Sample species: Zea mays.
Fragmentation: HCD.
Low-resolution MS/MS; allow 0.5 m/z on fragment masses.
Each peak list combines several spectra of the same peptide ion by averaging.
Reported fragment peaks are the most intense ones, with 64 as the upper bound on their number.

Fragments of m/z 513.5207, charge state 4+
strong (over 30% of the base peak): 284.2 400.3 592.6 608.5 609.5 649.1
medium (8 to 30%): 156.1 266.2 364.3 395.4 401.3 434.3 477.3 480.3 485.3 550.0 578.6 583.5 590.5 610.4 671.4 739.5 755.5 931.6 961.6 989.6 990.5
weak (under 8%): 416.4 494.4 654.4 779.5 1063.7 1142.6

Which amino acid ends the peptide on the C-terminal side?
It is lysine (K).

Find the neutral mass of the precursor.
Computed: 2050.054 Da. Method: (m/z − 1.00728) × 4.

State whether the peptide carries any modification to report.
No, there is none to report.

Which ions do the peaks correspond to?
y2 284.2
y5 608.5
y6 755.5
b3 400.3
b6 739.5
b8 989.6
b10(2+) 592.6
b10(3+) 395.4
b11(2+) 649.1
y2-18 266.2
y4-17 494.4
y5-18 590.5
b10-18(2+) 583.5
a4 485.3
b3+i 401.3
y5+i 609.5
b8+i 990.5

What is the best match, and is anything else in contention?
HDFIPEHIHGLFPNIHK (very strong, 99%)

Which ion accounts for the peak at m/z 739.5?
The signal at m/z 739.5 corresponds to b6, namely the first 6 residues (HDFIPE), charge 1+.